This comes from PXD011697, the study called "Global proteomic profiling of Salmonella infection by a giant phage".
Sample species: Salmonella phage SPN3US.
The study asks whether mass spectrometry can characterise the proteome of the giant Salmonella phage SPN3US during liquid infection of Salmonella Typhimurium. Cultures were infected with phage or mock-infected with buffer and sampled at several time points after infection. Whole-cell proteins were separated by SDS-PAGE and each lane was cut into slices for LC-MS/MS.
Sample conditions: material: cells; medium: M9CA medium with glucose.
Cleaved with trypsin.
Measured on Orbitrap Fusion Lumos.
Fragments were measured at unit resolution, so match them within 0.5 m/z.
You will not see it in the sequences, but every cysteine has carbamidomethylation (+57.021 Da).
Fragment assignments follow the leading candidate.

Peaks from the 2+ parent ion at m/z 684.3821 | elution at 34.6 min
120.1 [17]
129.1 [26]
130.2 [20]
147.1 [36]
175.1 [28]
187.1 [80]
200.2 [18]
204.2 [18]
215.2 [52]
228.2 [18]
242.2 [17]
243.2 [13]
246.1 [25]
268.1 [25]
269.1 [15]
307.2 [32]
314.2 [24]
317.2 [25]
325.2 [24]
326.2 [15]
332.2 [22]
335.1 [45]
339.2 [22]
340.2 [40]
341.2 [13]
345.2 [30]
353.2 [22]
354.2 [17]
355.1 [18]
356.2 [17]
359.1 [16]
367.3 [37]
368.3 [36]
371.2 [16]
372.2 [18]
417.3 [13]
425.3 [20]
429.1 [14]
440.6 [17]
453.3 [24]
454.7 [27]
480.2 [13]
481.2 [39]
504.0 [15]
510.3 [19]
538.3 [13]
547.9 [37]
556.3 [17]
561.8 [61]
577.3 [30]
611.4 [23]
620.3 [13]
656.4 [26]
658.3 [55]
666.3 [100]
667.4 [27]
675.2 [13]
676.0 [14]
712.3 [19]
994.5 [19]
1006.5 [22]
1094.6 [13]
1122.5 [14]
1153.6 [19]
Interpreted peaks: imm. F = 120.1, y1-H2O = 129.1, y1 = 147.1, a2 = 187.1, b2 = 215.2, y2-H2O = 228.2, y2 = 246.1, y9 2+ = 504.0, b5-H2O = 538.3, b5 = 556.3, b10 2+ = 561.8, y10 2+ = 577.3, y6 = 656.4, p-H2O 2+ = 675.2, b6 = 712.3, b9 = 994.5, y9 = 1006.5, b10 = 1122.5, y10 = 1153.6
Suggested sequence: TLFGHRPANQVK - very strong
Calculated mass: 1366.7470 Da; Precursor error: +2.0 ppm; Bond coverage: 7 of 11; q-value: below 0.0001; Measured neutral mass: 1366.750 Da